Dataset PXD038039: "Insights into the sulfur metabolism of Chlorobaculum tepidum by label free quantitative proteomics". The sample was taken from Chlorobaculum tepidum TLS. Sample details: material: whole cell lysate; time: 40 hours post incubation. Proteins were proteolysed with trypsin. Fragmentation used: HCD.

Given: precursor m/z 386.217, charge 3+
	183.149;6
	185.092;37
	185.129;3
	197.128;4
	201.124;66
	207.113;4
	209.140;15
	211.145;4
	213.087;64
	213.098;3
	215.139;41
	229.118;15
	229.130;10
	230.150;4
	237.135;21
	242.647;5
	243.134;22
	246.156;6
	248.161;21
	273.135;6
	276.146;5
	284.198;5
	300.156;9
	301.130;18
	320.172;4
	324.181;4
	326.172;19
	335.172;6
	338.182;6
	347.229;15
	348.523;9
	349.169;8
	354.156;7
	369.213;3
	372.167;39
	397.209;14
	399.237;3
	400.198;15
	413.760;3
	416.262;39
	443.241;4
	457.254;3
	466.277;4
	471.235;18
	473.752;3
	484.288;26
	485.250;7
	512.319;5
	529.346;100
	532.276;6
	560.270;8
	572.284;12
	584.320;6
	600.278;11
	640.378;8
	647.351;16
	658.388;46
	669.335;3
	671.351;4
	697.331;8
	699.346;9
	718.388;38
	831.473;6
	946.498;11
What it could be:
#1 LPDIAYHVTK	very high
Molecular formula: C54H85N13O15
Monoisotopic mass: 1155.6288 Da
Share of listed intensity explained: 20%
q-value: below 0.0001
Protein: Arginine--tRNA ligase (argS, Q8KGF3)
Position in protein: 311-320
Neutral mass: 1155.629 Da
Fragment ions: y2 (248.16); y3 (347.23); y4 (484.29); y4^2 (242.65); y5 (647.35); y5^2 (324.18); y6 (718.39); y7 (831.47); y8 (946.50); y8^2 (473.75); y9^3 (348.52); b2 (211.15); b3 (326.17); y2-H2O (230.15); y4-H2O (466.28); a2 (183.15)